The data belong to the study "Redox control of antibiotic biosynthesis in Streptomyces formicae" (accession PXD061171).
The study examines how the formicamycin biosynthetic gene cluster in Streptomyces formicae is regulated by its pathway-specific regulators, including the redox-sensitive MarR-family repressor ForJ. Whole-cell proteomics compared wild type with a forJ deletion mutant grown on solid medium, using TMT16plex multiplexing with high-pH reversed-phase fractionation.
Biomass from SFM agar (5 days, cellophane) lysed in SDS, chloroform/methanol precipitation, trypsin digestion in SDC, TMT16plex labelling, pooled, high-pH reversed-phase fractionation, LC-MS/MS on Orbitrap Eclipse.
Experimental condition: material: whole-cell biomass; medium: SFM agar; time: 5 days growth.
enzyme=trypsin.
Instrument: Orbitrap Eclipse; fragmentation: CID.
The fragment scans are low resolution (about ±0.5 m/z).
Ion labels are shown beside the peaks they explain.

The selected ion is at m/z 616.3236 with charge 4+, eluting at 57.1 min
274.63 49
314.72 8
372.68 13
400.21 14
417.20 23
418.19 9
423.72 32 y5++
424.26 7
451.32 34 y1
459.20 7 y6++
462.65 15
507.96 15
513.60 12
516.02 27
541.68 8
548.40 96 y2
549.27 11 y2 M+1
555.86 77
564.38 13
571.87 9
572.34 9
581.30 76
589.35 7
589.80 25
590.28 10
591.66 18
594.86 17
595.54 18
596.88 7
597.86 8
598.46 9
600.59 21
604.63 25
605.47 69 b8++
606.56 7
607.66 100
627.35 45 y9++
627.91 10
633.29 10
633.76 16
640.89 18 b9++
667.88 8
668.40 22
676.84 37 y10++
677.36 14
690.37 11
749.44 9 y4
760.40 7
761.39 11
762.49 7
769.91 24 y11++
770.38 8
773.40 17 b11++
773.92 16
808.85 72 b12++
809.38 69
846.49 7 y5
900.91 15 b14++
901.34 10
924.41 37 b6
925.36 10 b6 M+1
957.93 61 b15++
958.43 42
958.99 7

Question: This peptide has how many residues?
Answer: It contains 17 residues.

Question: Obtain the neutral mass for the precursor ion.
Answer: The neutral mass is 2461.265 Da, from (m/z − 1.00728) × 4.

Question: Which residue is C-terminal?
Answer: Lysine, symbol K.

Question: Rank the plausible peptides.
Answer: (tmtpro)-ETASC(cam)AWVAQHAPSNPK(tmtpro)
How sure: 99%